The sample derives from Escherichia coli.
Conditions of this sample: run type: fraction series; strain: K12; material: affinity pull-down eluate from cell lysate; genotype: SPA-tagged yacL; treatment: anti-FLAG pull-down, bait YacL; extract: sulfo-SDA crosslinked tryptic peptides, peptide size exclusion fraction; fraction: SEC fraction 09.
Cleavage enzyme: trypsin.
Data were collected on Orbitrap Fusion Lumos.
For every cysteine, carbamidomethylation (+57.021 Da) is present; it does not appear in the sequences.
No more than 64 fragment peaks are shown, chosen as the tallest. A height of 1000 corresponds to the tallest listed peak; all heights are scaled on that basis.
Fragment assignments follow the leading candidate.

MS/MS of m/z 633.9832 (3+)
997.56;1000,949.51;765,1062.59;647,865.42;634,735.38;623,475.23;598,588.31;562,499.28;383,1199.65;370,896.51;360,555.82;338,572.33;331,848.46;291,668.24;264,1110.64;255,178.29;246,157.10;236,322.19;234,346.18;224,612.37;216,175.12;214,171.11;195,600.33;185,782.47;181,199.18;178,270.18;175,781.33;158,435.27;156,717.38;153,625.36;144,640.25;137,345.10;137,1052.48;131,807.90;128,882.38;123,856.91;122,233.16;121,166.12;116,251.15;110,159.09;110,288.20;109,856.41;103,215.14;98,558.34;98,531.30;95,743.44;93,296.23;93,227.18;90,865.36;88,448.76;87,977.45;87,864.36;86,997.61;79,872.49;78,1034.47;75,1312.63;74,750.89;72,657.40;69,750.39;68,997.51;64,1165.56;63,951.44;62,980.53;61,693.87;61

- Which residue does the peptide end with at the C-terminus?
  Arginine [R].

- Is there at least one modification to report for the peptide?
  No, none to report.

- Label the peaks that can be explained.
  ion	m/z
y1	175.12
y3	346.18
y4	475.23
y5	588.31
y6	735.38
y7	848.46
y8	949.51
y9	1062.59
y10	1199.65
y10(2+)	600.33
y12(2+)	750.39
y13(2+)	807.90
y14(2+)	865.42
b2	171.11
b8	951.44
b9	1052.48
b10	1165.56
b11	1312.63
y14-H2O(2+)	856.41
y14-NH3(2+)	856.91
b9-H2O	1034.47
int LT	215.14
int HL	251.15
int DDN	345.10
W immonium	159.09
y12(2+) 13C	750.89

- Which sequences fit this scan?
  GIDDNWHLTLFIENGR - confident

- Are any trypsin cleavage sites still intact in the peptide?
  No site was missed.

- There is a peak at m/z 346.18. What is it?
  m/z 346.18 is assigned as y3, that is, the last 3 residues (NGR), charge 1+.

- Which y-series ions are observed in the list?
  y1, y3, y4, y5, y6, y7, y8, y9, y10, y12, y13 and y14.

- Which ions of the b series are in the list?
  b2, b8, b9, b10 and b11.